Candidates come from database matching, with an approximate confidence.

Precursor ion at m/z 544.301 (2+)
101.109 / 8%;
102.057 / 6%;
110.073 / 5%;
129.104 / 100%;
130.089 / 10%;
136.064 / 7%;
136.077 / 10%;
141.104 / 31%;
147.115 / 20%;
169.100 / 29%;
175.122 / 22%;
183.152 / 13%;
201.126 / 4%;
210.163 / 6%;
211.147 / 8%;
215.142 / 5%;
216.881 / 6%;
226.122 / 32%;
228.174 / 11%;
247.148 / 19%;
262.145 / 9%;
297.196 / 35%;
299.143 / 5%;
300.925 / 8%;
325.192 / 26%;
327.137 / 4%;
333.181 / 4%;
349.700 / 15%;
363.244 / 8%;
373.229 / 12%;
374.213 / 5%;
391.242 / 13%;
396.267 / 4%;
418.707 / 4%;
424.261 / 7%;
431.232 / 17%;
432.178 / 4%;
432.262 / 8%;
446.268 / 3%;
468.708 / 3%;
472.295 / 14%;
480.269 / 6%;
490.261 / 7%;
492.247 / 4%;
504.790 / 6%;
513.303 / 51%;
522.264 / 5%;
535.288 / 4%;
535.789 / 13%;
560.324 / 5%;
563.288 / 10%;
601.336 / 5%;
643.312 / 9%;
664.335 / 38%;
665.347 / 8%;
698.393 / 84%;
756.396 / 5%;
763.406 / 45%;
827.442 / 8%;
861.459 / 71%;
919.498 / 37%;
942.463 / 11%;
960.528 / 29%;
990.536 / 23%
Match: PAGVVTATTDR, confident, 99%
Modifications: none
Elemental formula: C45H78N14O17
Calculated mass: 1086.5669 Da
Intensity explained: 34%
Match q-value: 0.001
From protein: Pseudouridine synthase (BTBSAS_80008, A0A1D2L4C4)
Protein positions: 69-79
Observed mass: 1086.587 Da
Residues whose order the peaks leave open: T8-D10
Assignments:
141.104	a(2)
169.100	b(2)
175.122	y(1)
226.122	b(3)
297.196	a(4)
325.192	b(4)
396.267	a(5)
424.261	b(5)
492.247	y(4)
535.288	precursor-H2O++
535.789	precursor-NH3++
563.288	y(5)
664.335	y(6)
763.406	y(7)
919.498	y(9)
990.536	y(10)

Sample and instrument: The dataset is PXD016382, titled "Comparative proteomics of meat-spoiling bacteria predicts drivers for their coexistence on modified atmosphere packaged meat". Experimental condition: material: bacterial cells; medium: meat simulation medium; time: exponential growth phase. Proteolysis was carried out with trypsin. These are HCD spectra acquired on Q Exactive HF-X.